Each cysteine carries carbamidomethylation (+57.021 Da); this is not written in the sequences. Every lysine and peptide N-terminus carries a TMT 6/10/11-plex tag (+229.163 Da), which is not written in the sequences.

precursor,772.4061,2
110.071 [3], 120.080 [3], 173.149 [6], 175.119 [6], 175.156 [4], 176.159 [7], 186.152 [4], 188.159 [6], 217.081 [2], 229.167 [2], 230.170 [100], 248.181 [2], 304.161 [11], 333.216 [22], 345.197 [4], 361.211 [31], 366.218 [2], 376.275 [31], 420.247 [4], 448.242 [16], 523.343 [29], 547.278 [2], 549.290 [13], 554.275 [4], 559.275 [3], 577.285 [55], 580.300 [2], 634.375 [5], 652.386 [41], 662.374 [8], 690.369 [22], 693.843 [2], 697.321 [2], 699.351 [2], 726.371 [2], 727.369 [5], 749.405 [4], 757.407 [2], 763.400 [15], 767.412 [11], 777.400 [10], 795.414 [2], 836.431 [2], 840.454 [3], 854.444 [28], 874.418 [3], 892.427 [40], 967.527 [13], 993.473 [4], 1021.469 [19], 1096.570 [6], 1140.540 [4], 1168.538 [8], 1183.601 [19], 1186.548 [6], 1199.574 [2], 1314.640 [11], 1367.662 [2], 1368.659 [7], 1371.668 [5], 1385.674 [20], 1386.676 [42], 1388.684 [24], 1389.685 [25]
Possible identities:
- MSEISDEFK: firm, 99%
Monoisotopic mass: 1542.8005 Da
Mass error: -1.9 ppm
Bonds covered: 8 of 8
Neutral mass: 1542.798 Da
Specificity: one end was not made by the enzyme
Order not shown by the fragments: none
Peak labels: 230.170 intact tag, 577.285 b3, 652.386 y3, 892.427 b6, 376.275 y1, 361.211 b1, 523.343 y2, 854.444 y5, 690.369 b4, 333.216 a1, 1183.601 y8, 1021.469 b7, 448.242 b2, 763.400 p-18(2+), 549.290 a3, 967.527 y6, 767.412 y4, 777.400 b5, 662.374 a4, 1168.538 b8, 1096.570 y7, 634.375 y3-18, 993.473 a7, 420.247 a2, 1140.540 a8, 749.405 y4-18, 559.275 b3-18, 874.418 b6-18, 120.080 Imm-F, 836.431 y5-18, 217.081 internal-SE

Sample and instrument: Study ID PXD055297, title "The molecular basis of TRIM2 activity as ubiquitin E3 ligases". The study's record names Homo sapiens and Mus musculus. Proteolytic enzyme: trypsin. Spectra were acquired by HCD fragmentation.